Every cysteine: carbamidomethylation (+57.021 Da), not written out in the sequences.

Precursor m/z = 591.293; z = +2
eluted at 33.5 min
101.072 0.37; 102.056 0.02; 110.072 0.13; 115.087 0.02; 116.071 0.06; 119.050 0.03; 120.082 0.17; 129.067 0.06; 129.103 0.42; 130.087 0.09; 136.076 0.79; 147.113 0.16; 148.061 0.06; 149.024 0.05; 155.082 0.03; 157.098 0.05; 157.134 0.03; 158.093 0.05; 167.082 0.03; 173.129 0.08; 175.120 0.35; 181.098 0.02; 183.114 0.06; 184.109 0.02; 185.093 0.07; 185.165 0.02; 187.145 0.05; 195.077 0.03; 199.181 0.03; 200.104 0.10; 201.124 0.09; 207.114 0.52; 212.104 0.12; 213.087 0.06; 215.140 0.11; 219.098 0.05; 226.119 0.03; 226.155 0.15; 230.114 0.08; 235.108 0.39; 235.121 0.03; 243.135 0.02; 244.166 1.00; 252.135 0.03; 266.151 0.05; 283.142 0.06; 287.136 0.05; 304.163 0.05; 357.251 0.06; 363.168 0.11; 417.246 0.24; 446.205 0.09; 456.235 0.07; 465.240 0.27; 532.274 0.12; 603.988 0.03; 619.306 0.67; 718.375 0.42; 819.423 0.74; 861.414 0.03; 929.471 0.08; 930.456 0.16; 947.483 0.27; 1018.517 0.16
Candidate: YAQTVSDIER - 0.99
Formula: C50H80N14O19
Intensity explained: 67%
Protein: Sorting nexin-17 (SNX17, Q15036)
Protein's organism: Homo sapiens
Order not fixed by the main ion series: none
Identified fragments: imm Q 101.072, imm E 102.056, imm Y 136.076, y1-NH3 158.093, internal TV-CO 173.129, y1 175.120, internal TV-H2O 183.114, internal AQ 200.104, internal TV 201.124, a2 207.114, internal QT-H2O 212.104, internal IE-CO 215.140, internal QT 230.114, b2 235.108, internal IE 243.135, y2-NH3 287.136, y2 304.163, b3 363.168, y3 417.246, b4-H2O 446.205, y8-H2O++ 465.240, y4 532.274, y5 619.306, y6 718.375, y7 819.423, y8-H2O 929.471, y8-NH3 930.456, y8 947.483, y9 1018.517

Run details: The sample analysed here came from Homo sapiens. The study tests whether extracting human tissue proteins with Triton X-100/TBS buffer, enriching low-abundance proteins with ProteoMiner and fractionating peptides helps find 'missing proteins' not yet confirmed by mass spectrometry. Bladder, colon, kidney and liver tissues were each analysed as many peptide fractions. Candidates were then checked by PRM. Experimental condition: material: bladder tissue; method: LC-MS/MS, Q Exactive HF. Fragmentation used: HCD.